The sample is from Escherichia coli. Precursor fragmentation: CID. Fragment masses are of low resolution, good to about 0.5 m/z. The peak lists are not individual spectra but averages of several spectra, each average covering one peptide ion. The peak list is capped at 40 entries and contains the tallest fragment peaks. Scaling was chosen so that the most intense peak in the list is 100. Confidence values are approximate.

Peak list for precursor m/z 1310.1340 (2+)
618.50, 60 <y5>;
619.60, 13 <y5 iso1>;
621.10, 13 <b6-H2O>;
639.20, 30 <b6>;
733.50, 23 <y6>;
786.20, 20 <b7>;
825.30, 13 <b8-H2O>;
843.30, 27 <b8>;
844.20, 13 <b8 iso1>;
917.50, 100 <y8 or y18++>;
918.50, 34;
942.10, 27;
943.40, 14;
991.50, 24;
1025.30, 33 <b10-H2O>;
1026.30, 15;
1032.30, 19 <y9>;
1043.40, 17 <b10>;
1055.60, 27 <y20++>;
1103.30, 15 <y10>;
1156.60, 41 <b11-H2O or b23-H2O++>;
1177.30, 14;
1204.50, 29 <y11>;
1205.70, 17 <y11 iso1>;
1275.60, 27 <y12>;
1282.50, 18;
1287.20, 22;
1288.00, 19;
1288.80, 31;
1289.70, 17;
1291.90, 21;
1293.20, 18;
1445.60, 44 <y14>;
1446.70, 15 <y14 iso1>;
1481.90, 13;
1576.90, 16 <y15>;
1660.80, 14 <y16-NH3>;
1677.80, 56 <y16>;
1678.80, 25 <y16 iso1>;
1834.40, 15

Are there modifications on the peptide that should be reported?
Yes: cyclisation to pyroglutamate on Q1.

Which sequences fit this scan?
Q[Gln->pyro-Glu]GVLEEFGVTMIGATADAIDKAEDR 99%

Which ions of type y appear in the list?
y5, y6, y9, y10, y11, y12, y14, y15, y16 and y20.

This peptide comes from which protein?
Carbamoyl phosphate synthase large chain (carB, P00968), residues 105 to 129.